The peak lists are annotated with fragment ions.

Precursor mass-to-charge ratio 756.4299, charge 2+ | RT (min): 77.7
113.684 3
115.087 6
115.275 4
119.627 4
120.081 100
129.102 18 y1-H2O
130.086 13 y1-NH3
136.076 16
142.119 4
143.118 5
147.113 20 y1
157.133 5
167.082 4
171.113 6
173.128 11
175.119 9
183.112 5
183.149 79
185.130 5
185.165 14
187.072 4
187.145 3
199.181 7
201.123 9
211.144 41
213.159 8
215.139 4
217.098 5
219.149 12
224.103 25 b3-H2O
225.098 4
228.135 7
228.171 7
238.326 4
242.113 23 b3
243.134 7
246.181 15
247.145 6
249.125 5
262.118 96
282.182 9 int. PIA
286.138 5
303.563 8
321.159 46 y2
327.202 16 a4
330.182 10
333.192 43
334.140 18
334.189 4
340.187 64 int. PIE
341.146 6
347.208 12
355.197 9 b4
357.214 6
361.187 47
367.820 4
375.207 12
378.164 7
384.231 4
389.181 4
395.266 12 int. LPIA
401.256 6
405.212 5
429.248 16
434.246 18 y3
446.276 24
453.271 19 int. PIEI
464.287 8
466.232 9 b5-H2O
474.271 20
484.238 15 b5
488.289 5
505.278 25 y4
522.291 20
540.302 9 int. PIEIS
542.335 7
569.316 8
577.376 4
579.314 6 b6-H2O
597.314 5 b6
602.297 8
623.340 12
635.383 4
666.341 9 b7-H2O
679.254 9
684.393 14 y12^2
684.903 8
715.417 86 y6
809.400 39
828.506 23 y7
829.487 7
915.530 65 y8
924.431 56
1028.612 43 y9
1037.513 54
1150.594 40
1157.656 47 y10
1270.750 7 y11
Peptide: GSPIEISLPIALC[Propionamide]K (99%)
Modified residues: propionamide on C13; Explained intensity: 38%; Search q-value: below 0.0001
Probably mixed in: GGFVLLDGETFEVK (2+, m/z 755.89): y2 246.18, b3 262.12, b4 361.19, b5 474.27, y4 522.29, y5 623.34, y7 809.40, y8 924.43, y9 1037.51, y10 1150.59

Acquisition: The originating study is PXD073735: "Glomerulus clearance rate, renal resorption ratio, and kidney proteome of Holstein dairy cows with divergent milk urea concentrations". The material is from Bos taurus. Sample details: strain: German Holstein; material: kidney cortex and medulla; medium: total mixed ration, 15% crude protein. Proteolysis was carried out with trypsin. Spectra were acquired on Q Exactive HF.